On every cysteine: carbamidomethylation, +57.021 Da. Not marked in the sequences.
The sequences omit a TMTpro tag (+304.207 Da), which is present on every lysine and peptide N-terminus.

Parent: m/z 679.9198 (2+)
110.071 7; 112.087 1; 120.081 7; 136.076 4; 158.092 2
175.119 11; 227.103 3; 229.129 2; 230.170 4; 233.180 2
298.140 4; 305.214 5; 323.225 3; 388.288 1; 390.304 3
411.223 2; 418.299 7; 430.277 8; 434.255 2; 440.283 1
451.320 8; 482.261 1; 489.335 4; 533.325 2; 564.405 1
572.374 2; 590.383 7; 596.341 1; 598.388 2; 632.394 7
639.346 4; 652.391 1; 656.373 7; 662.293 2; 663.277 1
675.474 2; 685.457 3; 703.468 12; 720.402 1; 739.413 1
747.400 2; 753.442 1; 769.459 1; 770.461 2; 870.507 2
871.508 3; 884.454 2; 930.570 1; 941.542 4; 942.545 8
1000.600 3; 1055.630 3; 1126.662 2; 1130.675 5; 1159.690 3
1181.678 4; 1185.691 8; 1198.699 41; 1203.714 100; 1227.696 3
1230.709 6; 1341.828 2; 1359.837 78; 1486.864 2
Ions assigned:
112.09,imm. R-NH3
158.09,y1-NH3
175.12,y1
229.13,y2-NH3
305.21,whole tag
390.30,a1
418.30,b1
430.28,y4
489.34,b2
572.37,b3-H2O
590.38,b3
639.35,y6-NH3
656.37,y6
675.47,a4
685.46,b4-H2O
703.47,b4
769.46,y7
870.51,y8
941.54,y9
1000.60,b7
Putative IDs:
  LATIPEALAR, 99%
Formula: C55[13C]7H108N14[15N]2O17 | Intensity explained: 21% | Cleavages seen: 7 of 9 | Organism: Rattus norvegicus | Precursor neutral mass: 1357.825 Da | Order taken from the database: P5-E6, L8-A9

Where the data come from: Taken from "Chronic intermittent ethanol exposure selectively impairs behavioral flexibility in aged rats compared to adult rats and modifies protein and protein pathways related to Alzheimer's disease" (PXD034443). Species: Rattus norvegicus. Experimental condition: material: hippocampus; time: young adult (8 weeks old at start); tmt mix: ethanol gavage and water gavage rats; fraction: 9. The protease used was trypsin. MS used: Q Exactive HF.